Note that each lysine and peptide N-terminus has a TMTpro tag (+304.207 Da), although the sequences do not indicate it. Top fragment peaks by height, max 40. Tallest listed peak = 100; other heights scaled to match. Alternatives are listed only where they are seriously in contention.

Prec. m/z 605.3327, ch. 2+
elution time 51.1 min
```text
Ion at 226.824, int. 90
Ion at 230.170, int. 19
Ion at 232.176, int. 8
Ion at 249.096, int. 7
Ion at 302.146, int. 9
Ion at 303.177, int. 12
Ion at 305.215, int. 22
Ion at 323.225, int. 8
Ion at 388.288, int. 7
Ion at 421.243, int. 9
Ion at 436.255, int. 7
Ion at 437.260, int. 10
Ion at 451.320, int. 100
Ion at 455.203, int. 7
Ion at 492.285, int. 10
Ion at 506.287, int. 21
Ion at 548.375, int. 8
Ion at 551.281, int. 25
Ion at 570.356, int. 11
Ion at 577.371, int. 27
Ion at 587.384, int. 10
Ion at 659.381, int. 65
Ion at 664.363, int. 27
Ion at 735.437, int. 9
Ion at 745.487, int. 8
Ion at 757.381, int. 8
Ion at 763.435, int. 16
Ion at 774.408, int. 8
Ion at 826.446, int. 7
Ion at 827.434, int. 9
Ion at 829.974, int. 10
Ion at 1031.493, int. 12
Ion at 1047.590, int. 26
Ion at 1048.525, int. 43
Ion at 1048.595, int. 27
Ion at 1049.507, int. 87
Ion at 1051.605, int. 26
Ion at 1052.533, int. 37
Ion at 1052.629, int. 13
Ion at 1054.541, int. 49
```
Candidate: MDLVQSGR - probable
Chemical formula: C44[13C]7H89N13[15N]2O16S
Precursor mass error: +0.0 ppm
Explained intensity: 21%
Bonds covered: 4 of 7
Protein: Rhs family protein (rhs, Q6MQX4)
Location: 429-436
Precursor neutral mass: 1208.651 Da
Labelled peaks:
ion	m/z
y6	659.381
b3	664.363
b2	551.281
whole tag	305.215
b4	763.435
a4	735.437
y3-NH3	302.146
y7-NH3	757.381
y7	774.408
b1	436.255

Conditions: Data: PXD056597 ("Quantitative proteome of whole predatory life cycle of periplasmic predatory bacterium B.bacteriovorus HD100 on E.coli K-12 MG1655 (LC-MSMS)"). Sample: Bdellovibrio bacteriovorus HD100. Sample conditions: strain: HD100 and K-12 MG1655; material: cell pellet; genotype: wild type; medium: Ca/HEPES buffer. Enzymatic digestion was performed using trypsin. Spectra from Orbitrap Fusion Lumos.